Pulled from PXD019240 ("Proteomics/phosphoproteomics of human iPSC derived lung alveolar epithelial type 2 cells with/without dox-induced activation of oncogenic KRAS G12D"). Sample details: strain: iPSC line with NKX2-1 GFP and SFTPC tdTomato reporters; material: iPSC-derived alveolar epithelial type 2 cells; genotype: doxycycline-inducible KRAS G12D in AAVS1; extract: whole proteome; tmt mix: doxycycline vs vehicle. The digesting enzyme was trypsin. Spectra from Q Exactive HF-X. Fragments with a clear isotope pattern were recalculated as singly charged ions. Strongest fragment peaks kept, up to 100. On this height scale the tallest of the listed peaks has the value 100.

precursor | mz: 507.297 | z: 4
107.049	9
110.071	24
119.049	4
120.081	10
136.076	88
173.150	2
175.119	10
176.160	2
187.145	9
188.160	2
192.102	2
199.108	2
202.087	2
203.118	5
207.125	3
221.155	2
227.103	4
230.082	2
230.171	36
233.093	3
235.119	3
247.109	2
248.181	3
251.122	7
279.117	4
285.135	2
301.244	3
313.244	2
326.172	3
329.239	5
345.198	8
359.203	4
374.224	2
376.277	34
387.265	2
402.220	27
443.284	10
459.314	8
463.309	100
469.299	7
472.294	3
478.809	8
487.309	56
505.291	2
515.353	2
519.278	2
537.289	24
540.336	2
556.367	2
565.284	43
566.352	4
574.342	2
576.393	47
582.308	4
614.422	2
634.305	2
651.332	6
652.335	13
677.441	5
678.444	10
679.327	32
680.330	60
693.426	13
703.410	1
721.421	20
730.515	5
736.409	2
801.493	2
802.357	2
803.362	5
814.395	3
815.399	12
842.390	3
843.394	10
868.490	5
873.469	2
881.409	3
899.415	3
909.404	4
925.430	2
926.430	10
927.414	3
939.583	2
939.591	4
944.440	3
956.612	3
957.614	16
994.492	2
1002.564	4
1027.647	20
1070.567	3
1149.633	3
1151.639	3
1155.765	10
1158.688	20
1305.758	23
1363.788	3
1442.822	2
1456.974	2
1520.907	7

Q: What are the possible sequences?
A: [+229.1629]-VGTPHFMAPEVVK[+229.1629]R 0.99

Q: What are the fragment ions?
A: y1 (175.119), y4 (730.515), y6 (956.612), y6++ (478.809), y7 (1027.647), y8 (1158.688), y9 (1305.758), y10 (1442.822), b1 (329.239), b3 (487.309), b5 (721.421), b6 (868.490), b8 (1070.567), y2-NH3 (515.353), y3-NH3 (614.422), y6-NH3 (939.583), b3-H2O (469.299), b4-H2O (566.352), b5-H2O (703.410), a1 (301.244), a3 (459.314), a5 (693.426), int. PEV (326.172), imm. H (110.071), imm. F (120.081), whole tag (230.171)

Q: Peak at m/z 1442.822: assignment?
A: m/z 1442.822 is y10: the last 10 residues (HFMAPEVVKR), charge 1+.

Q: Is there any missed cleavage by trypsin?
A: 1, namely after K13.